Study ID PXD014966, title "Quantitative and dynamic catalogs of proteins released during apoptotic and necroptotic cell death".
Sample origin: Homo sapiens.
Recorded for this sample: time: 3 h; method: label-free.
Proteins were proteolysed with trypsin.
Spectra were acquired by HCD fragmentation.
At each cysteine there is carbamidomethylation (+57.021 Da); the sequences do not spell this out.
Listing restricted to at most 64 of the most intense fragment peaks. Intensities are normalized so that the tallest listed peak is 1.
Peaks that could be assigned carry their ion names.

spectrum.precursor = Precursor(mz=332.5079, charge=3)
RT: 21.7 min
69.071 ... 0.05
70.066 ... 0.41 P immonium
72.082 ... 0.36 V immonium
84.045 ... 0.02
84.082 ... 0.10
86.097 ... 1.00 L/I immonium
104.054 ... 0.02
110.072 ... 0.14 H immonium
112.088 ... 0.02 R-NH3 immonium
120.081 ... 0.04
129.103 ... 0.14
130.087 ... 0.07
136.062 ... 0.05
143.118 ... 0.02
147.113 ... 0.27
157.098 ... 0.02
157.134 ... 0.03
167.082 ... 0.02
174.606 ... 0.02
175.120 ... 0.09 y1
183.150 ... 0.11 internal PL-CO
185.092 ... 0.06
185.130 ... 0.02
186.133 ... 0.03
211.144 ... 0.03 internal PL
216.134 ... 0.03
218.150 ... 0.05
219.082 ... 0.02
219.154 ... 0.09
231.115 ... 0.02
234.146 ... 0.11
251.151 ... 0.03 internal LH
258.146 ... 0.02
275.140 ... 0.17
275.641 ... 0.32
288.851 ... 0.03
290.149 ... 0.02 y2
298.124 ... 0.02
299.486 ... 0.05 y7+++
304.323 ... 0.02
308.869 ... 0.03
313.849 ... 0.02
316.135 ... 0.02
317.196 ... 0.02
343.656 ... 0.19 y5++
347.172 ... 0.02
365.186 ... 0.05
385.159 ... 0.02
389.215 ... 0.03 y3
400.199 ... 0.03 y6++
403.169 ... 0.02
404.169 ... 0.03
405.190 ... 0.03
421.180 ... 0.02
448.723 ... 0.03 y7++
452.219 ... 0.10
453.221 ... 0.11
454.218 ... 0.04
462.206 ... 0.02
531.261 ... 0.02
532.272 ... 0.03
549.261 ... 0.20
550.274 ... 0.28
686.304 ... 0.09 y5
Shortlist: {"VPLHCVDR": "high, 99%"}
Modified residues: only the fixed ones; Elemental formula: C42H70N14O12S; Monoisotopic mass: 994.5018 Da; Share of listed intensity explained: 47%; Backbone bonds with an ion: 6 of 7; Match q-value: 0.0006; Source protein: Nucleoporin Nup43 (NUP43, Q8NFH3); Protein's organism: Homo sapiens; Neutral mass: 994.502 Da